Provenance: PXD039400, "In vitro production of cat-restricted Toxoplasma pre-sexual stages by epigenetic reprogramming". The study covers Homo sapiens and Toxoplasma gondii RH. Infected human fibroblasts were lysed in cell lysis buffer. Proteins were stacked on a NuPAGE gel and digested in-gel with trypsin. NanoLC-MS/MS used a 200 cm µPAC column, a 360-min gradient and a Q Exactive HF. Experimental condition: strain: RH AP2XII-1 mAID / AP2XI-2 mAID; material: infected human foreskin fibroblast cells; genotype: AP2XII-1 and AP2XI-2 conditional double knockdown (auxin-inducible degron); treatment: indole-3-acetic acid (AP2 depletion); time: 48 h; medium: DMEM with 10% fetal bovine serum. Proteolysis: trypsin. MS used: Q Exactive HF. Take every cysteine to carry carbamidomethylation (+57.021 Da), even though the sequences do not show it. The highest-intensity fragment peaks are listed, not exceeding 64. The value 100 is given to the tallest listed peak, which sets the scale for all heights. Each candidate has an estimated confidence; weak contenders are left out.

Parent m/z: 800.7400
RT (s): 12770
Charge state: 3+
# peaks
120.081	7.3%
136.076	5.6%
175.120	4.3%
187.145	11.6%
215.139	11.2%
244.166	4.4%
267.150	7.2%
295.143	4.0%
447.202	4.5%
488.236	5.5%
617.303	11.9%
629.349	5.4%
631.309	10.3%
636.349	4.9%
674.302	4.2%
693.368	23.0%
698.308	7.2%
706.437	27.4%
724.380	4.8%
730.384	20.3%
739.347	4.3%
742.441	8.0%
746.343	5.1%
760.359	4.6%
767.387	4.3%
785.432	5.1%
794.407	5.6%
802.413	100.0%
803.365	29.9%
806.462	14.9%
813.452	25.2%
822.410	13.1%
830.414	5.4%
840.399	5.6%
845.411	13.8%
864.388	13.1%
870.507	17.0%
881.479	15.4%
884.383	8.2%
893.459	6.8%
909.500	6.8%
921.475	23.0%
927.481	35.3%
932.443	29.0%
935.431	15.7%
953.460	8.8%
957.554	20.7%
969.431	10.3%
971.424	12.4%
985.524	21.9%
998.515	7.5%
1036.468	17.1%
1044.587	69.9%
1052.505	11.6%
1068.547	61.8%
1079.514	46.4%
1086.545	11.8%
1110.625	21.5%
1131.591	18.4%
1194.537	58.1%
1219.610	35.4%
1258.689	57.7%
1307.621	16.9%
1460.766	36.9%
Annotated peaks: 244.166 y2+ | 629.349 y5+ | 742.441 y6+ | 985.524 y8+ | 1219.610 y10+ | 739.347 y12++ | 215.139 b2+ | 1052.505 b9+ | 187.145 a2+ | 120.081 Imm-F | 136.076 Imm-Y
Candidate: TLVFLYADEESFNELQEKPK
Posterior probability: 90%
Competing matches: none found
Precursor error: +3.5 ppm | Matched intensity: 11% | Bonds covered: 8 of 19 | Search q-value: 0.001 | Taxon: Toxoplasma gondii | Order not shown by the fragments: T1-L2, V3-D8, S11-F12, N13-E14, Q16-K18, P19-K20